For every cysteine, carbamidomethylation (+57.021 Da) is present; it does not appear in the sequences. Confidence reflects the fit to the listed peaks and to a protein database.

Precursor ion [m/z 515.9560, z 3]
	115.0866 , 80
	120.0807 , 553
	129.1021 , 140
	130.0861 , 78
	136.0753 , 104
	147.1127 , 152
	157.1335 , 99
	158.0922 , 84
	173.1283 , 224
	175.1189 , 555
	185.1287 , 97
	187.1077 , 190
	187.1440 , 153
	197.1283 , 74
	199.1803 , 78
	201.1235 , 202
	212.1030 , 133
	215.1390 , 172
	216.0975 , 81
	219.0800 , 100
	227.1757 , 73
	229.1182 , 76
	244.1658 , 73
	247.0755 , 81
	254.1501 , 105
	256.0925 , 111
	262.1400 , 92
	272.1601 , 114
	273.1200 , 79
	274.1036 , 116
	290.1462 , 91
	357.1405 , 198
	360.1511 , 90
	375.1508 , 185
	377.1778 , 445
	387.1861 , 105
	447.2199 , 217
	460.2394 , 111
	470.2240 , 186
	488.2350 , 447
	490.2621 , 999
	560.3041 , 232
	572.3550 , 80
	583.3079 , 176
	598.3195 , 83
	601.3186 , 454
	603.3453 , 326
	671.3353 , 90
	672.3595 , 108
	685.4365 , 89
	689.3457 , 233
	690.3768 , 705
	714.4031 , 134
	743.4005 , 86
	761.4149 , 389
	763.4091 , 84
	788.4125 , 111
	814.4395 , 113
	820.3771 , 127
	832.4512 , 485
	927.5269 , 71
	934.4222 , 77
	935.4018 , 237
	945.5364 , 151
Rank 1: ITDSAIIAASILSDR
Certainty: near certain
Mods: none | Monoisotopic mass: 1544.8410 Da | Matched intensity: 67% | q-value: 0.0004 | Protein match: Chaperone protein ClpB (clpB, A0A857DIZ3) | Protein positions: 367-381 | Termini: one end was not made by the enzyme | Order not fixed by the main ion series: I1-T2, D3-A5
Peak labels:
	115.0866 , 80 ?
	120.0807 , 553 ?
	129.1021 , 140 ?
	130.0861 , 78 ?
	136.0753 , 104 ?
	147.1127 , 152 ?
	157.1335 , 99 internal AI-CO
	158.0922 , 84 y1-NH3
	173.1283 , 224 internal SI-CO
	175.1189 , 555 y1
	185.1287 , 97 internal AI
	187.1077 , 190 ?
	187.1440 , 153 a2
	197.1283 , 74 b2-H2O
	199.1803 , 78 internal II-CO
	201.1235 , 202 internal SI
	212.1030 , 133 ?
	215.1390 , 172 b2
	216.0975 , 81 ?
	219.0800 , 100 ?
	227.1757 , 73 internal II
	229.1182 , 76 ?
	244.1658 , 73 ?
	247.0755 , 81 ?
	254.1501 , 105 internal SAI-H2O
	256.0925 , 111 internal DSA-H2O
	262.1400 , 92 ?
	272.1601 , 114 internal SAI
	273.1200 , 79 y2-NH3
	274.1036 , 116 internal DSA
	290.1462 , 91 y2
	357.1405 , 198 ?
	360.1511 , 90 y3-NH3
	375.1508 , 185 internal TDSA
	377.1778 , 445 y3
	387.1861 , 105 internal DSAI
	447.2199 , 217 ?
	460.2394 , 111 a5
	470.2240 , 186 b5-H2O
	488.2350 , 447 b5
	490.2621 , 999 y4
	560.3041 , 232 ?
	572.3550 , 80 ?
	583.3079 , 176 b6-H2O
	598.3195 , 83 ?
	601.3186 , 454 b6
	603.3453 , 326 y5
	671.3353 , 90 ?
	672.3595 , 108 ?
	685.4365 , 89 ?
	689.3457 , 233 ?
	690.3768 , 705 y6
	714.4031 , 134 b7
	743.4005 , 86 y7-H2O
	761.4149 , 389 y7
	763.4091 , 84 ?
	788.4125 , 111 ?
	814.4395 , 113 y8-H2O
	820.3771 , 127 ?
	832.4512 , 485 y8
	927.5269 , 71 y9-H2O
	934.4222 , 77 ?
	935.4018 , 237 ?
	945.5364 , 151 y9

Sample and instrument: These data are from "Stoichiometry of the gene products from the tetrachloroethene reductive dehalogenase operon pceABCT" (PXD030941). The sample material stems from Dehalobacter restrictus. Digestion: trypsin. Instrument: Orbitrap Exploris 480 (fragmentation by HCD).